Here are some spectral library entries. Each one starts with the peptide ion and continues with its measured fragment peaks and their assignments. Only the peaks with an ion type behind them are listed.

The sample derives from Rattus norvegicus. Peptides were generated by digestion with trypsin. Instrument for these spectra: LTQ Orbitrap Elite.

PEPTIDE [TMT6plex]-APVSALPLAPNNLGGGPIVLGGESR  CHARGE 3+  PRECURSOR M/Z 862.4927
175.119	18	y(1)
183.149	18	int. LP-CO
211.144	28	int. LP
212.103	16	int. PN
230.170	27	tag ion
262.150	14	y(2)
326.146	30	int. PNN
497.331	11	b(3)
505.239	16	y(5)
584.365	25	b(4)
618.326	13	y(6)
627.409	11	a(5)
637.389	13	b(5)-H2O
655.398	98	b(5)
717.397	15	y(7)
768.483	100	b(6)
927.542	18	y(9)
978.619	27	b(8)
1041.583	20	y(11)
1049.655	26	b(9)
1098.591	71	y(12)
1211.695	23	y(13)
Certainty: 0.99

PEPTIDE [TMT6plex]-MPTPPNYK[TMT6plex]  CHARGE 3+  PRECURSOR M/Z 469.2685
136.076	28	immonium Y
212.103	8	int. PN
230.170	94	tag ion
309.155	9	int. PPN
333.216	16	a(1)
361.211	71	b(1)
367.207	10	y(4)-NH3^2
375.720	16	y(4)^2
376.276	78	y(1)
415.735	6	y(5)-NH3^2
424.247	15	y(5)^2
458.262	17	b(2)
531.317	23	a(3)
539.339	41	y(2)
541.300	39	b(3)-H2O
559.311	100	b(3)
636.356	13	y(3)-NH3
653.382	31	y(3)
733.410	19	y(4)-NH3
750.435	51	y(4)
Certainty: 0.99

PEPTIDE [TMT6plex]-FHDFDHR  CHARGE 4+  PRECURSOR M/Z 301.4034
110.071	51	immonium H
120.081	26	immonium F
156.592	5	y(2)^2
158.092	2	y(1)-NH3
175.119	15	y(1)
214.106	1	y(3)^2
230.170	100	tag ion
257.652	5	b(2)^2
276.124	1	y(6)^3
278.634	2	y(4)-H2O^2
287.640	2	y(4)^2
295.152	1	y(2)-NH3
312.178	18	y(2)
315.166	6	b(3)^2
349.244	7	a(1)
377.239	12	b(1)
409.195	2	y(3)-H2O
413.682	1	y(6)^2
427.204	6	y(3)
514.298	1	b(2)
515.190	1	int. HDFD
629.327	1	b(3)
Certainty: 0.99